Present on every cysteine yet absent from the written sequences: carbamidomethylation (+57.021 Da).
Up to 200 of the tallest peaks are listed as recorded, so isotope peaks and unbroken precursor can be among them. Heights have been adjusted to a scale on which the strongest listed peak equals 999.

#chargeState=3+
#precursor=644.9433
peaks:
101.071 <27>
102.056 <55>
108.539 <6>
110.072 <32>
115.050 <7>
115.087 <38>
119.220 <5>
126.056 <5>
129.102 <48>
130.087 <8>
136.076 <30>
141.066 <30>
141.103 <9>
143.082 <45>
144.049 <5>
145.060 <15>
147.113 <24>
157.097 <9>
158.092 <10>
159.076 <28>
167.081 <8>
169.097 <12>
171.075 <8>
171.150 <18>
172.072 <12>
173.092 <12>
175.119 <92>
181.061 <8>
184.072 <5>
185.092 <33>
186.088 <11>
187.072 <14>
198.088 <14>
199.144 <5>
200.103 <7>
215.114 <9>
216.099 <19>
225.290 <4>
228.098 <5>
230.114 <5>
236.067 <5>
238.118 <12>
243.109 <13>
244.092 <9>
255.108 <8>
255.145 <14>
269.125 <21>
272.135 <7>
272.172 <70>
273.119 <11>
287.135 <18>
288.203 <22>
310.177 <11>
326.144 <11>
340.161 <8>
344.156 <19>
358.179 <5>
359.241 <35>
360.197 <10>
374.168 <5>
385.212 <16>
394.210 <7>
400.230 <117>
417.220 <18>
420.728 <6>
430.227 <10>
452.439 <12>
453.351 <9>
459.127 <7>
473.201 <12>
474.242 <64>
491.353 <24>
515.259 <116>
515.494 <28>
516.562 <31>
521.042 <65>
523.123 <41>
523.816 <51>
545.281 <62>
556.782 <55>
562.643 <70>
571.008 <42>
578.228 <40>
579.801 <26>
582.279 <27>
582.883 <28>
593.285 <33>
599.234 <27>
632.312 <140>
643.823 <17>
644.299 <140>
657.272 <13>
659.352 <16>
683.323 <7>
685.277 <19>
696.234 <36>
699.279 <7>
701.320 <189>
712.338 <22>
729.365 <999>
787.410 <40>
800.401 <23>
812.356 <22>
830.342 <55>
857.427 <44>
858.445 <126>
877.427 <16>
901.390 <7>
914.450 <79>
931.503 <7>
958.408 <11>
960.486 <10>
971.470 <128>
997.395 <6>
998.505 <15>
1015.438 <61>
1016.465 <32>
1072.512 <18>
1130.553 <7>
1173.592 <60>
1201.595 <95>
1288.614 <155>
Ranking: {"AAGSADETSQGGAEGEDGAPR": "99%"}
Modified residues: none
Chemical formula: C74H117N25O36
Explained intensity: 20%
Bonds covered: 10 of 20
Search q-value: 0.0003
Taxon: Trypanosoma brucei
Observed mass: 1931.808 Da
Residues the ladder does not order: A5-D6, E7-Q10, G11-E14, G15-E16, G18-A19
Matched peaks: 175.119 is y1 | 272.172 is y2 | 400.230 is y4 | 515.259 is y5 | 701.320 is y7 | 1015.438 is y11 | 143.082 is b2 | 200.103 is b3 | 287.135 is b4 | 473.201 is b6 | 158.092 is y1-NH3 | 255.145 is y2-NH3 | 812.356 is y8-H2O | 269.125 is b4-H2O | 340.161 is b5-H2O | 685.277 is b8-H2O | 115.087 is a2 | 101.071 is immonium Q | 102.056 is immonium E

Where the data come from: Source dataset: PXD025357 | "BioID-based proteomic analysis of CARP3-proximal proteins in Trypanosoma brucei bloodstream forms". Organism(s): Trypanosoma brucei. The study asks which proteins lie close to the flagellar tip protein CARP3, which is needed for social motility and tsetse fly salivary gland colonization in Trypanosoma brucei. Recorded for this sample: material: cells; time: bloodstream form. The protein sample was treated with trypsin for digestion. Instrument: Q Exactive. Where isotope peaks gave a fragment's charge, it was converted to its singly charged m/z.